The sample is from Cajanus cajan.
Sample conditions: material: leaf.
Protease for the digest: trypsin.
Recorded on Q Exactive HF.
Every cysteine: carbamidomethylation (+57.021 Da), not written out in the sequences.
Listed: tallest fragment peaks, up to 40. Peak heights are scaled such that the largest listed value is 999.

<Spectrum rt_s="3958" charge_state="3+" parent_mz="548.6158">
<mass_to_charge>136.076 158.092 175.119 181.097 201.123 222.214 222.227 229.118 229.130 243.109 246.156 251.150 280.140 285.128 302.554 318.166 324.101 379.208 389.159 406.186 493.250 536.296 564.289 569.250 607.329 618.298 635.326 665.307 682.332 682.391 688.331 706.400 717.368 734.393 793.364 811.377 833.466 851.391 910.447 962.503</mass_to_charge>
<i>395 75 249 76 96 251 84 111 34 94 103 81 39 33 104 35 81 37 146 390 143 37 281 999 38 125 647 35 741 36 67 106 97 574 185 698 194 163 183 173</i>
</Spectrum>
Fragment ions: imm. Y (136.08); y(1)-NH3 (158.09); y(1) (175.12); VE-CO internal (201.12); VE internal (229.12); y(2)-NH3 (229.13); b(2) (243.11); y(2) (246.16); LH internal (251.15); HAA internal (280.14); y(4)++ (285.13); b(6)++ (318.17); YC internal (324.10); QLH internal (379.21); y(3)-NH3 (389.16); y(3) (406.19); b(4) (493.25); a(5) (536.30); b(5) (564.29); y(4) (569.25); a(6) (607.33); b(6)-NH3 (618.30); b(6) (635.33); y(5)-NH3 (665.31); y(5) (682.33); a(7) (706.40); b(7)-NH3 (717.37); b(7) (734.39); y(6)-H2O (793.36); y(6) (811.38); b(8) (833.47); y(7) (910.45); b(9) (962.50)
Proposed sequence: NQLHAAVVELYCAR
Est. probability: 0.99
Precursor mass error: +0.4 ppm
Matched intensity: 90%
Bonds covered: 11 of 13
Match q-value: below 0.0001
Species: Cajanus cajan
Neutral mass: 1642.826 Da